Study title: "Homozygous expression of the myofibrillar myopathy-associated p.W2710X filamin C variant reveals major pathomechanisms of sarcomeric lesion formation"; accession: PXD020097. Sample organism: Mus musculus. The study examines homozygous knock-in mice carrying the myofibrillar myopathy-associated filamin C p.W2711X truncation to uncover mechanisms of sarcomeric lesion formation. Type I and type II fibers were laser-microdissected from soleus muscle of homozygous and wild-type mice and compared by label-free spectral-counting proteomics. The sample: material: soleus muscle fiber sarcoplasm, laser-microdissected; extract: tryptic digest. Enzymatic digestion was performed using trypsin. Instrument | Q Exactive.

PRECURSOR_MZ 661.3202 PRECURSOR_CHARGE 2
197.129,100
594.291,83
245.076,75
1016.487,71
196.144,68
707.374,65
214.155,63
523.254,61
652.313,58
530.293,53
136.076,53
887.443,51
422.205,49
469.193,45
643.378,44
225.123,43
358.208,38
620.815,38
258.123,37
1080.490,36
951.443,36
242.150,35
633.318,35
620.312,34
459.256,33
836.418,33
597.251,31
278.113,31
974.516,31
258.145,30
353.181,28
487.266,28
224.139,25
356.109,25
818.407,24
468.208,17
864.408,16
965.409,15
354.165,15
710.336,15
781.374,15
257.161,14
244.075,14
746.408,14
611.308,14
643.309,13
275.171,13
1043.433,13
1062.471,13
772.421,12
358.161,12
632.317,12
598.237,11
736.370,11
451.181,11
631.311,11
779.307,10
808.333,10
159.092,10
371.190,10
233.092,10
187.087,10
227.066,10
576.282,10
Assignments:
- 214.155: a2
- 224.139: b2-H2O
- 225.123: b2-NH3
- 227.066: int(ED-H2O)
- 242.150: b2
- 245.076: int(ED)
- 257.161: y2-H2O
- 258.145: y2-NH3
- 275.171: y2
- 353.181: b3-H2O
- 354.165: b3-NH3
- 358.161: int(LED)
- 358.208: y3-CH4SO
- 371.190: b3
- 422.205: y3
- 459.256: y4-CH4SO
- 468.208: b4-H2O
- 469.193: b4-NH3
- 523.254: y4
- 530.293: y5-CH4SO
- 576.282: y5-H2O
- 594.291: y5
- 597.251: b5-H2O
- 598.237: b5-NH3
- 643.378: y6-CH4SO
- 652.313: parent-H2O++
- 707.374: y6
- 710.336: b6-H2O
- 772.421: y7-CH4SO
- 781.374: b7-H2O
- 818.407: y7-H2O
- 836.418: y7
- 887.443: y8-CH4SO
- 951.443: y8
- 1016.487: y9-CH4SO
- 1062.471: y9-H2O
- 1080.490: y9
Assignment: QLEDELATM(ox)QK
Confidence: confident
Modified residues: oxidation on M9 | Molecular formula: C54H92N14O22S | Precursor error: +2.1 ppm | Matched intensity: 66% | From protein: Tropomyosin alpha-3 chain (Tpm3, P21107) | Location: 39-49 | Taxon: Mus musculus